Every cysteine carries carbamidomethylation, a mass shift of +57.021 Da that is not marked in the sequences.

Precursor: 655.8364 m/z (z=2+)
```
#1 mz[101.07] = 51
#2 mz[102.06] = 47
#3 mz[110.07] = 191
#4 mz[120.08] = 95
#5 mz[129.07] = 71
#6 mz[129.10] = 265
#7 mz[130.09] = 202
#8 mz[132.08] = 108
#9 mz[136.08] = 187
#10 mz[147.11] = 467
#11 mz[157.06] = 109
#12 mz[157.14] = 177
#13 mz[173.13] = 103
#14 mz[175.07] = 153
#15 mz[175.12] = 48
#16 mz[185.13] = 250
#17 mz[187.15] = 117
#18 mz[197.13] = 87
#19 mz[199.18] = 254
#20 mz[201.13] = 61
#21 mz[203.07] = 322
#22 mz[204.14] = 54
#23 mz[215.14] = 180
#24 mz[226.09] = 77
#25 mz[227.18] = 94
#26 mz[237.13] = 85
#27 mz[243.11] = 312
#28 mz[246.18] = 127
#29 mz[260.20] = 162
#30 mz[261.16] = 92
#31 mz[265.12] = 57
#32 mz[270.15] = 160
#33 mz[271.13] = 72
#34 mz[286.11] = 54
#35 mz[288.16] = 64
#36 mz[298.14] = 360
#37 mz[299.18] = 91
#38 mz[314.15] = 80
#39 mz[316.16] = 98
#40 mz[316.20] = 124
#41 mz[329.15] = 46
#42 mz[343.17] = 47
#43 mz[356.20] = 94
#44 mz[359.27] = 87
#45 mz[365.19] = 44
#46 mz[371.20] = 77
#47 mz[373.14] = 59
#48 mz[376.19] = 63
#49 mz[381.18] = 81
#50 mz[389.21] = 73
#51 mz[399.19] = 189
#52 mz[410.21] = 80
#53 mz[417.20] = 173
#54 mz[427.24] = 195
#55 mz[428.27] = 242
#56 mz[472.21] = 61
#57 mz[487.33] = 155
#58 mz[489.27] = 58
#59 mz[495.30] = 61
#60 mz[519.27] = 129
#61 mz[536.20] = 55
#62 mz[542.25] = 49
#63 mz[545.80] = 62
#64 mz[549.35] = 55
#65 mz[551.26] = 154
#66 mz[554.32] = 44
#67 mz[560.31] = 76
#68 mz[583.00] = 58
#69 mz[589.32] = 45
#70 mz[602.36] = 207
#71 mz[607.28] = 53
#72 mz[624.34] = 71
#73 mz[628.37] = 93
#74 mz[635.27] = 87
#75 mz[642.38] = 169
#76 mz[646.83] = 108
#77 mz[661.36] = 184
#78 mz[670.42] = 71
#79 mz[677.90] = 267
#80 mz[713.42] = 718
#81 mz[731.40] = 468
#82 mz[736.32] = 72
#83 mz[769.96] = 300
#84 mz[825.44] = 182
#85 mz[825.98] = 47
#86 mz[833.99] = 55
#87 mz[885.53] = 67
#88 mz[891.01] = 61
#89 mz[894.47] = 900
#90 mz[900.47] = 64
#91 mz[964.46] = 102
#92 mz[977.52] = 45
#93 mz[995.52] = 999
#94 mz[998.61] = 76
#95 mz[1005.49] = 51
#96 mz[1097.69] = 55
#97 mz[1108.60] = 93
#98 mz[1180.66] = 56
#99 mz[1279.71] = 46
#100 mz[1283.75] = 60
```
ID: N[+0.9840]SLTYEDQVIK - 98%
Modifications: deamidation on N1; Precursor mass error: +13.8 ppm; Intensity explained: 44%; Bonds covered: 9 of 10; Order not shown by the fragments: N1-S2
Annotated peaks: immonium Q 101.07 | immonium E 102.06 | y1-H2O 129.10 | y1-NH3 130.09 | immonium Y 136.08 | y1 147.11 | a2 175.07 | b2 203.07 | y2 260.20 | a3 288.16 | b3-H2O 298.14 | b3 316.16 | internal-DQV 343.17 | y3 359.27 | internal-EDQ 373.14 | a4 389.21 | b4-H2O 399.19 | b4 417.20 | internal-EDQV 472.21 | y4 487.33 | internal-YEDQ 536.20 | y9-H2O++ 545.80 | y10-H2O++ 589.32 | y5 602.36 | parent-H2O++ 646.83 | y6 731.40 | y7 894.47 | y8 995.52 | y9 1108.60

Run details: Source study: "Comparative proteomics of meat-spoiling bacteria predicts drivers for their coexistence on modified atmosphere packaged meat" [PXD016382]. Experimental condition: material: bacterial cells; medium: meat simulation medium; time: exponential growth phase. The enzyme used for digestion was trypsin. The instrument in this experiment was Q Exactive HF-X; ions were fragmented by HCD.